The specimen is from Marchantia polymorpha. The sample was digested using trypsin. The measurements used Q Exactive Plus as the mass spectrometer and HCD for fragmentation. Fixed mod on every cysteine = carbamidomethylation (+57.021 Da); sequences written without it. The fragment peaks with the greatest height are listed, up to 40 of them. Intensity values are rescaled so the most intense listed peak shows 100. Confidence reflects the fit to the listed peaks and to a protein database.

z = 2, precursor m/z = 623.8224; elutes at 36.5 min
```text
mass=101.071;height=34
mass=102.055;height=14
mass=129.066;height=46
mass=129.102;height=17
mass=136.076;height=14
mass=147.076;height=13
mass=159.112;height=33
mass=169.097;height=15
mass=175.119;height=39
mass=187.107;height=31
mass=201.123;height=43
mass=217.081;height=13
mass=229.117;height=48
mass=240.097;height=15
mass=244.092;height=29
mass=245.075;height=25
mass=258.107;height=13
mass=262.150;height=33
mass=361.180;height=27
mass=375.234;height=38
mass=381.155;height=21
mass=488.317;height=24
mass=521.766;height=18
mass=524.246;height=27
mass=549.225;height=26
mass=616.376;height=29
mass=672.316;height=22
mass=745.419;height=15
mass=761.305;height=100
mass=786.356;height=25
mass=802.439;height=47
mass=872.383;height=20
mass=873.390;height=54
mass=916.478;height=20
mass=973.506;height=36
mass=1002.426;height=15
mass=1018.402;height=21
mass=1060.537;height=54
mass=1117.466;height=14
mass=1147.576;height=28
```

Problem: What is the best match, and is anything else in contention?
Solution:
#1 VSSGNGEQILSR - 0.99

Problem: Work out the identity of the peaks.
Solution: {"y10": 1060.54, "y7": 802.44, "y1": 175.12, "y3": 375.23, "y9": 973.51, "imm Q": 101.07, "y2": 262.15, "a2": 159.11, "b2": 187.11, "y5": 616.38, "y11": 1147.58, "y4": 488.32, "y8": 916.48, "y10-H2O++": 521.77, "y6": 745.42, "b2-H2O": 169.10, "imm E": 102.06}
Further peaks fit a co-eluting peptide: GADESNFYGER, charge 2, m/z 622.76; its peaks: b2 129.07, b3 244.09, y3 361.18, y4 524.25, y7 872.38